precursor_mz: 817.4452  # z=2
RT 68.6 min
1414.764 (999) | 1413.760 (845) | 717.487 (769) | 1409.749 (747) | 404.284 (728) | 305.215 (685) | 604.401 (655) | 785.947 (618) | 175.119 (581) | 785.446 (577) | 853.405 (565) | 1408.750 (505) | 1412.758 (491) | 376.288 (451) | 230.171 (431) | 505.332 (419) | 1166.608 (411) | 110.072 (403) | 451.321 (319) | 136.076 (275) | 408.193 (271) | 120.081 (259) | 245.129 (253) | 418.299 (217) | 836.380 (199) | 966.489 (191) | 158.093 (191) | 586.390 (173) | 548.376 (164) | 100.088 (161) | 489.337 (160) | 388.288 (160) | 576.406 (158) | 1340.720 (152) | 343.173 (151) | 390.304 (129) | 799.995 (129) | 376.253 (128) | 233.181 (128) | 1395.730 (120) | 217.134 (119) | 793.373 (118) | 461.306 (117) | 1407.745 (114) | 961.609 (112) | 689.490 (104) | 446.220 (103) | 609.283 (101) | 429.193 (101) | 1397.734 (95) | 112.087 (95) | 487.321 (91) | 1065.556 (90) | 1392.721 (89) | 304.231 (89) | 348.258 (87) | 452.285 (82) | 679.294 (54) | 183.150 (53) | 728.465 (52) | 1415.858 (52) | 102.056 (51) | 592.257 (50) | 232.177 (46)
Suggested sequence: [TMTpro]-VTVIPFYM[Oxidation]GMR
Confidence: 0.65
Not ruled out: [TMTpro]-VTVIPFYMGM[Oxidation]R (confidence 0.35)
Protein match: Polymerase delta-interacting protein 2 (Poldip2, Q91VA6)
Taxon: Mus musculus
Observed mass: 1632.876 Da
Peak labels (first sequence):
b4	717.487
b1	404.284
tag ion	305.215
b3	604.401
parent-64^2+ 13C	785.947
y1	175.119
parent-64^2+	785.446
y7-64	853.405
a1	376.288
b2	505.332
y10-64	1166.608
Imm-Y	136.076
internal PFY	408.193
Imm-F	120.081
y8-64	966.489
y1-17	158.093
b3-18	586.390
a3	576.406
b6	961.609
a4	689.490
y4-64	446.220
y5-64	609.283
Imm-R-17	112.087
b2-18	487.321
y9-64	1065.556

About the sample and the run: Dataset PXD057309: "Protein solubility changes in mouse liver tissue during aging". The sample derives from Mus musculus. The peptides come from proteins digested with trypsin. Instrument = Orbitrap Exploris 480; fragmentation = HCD.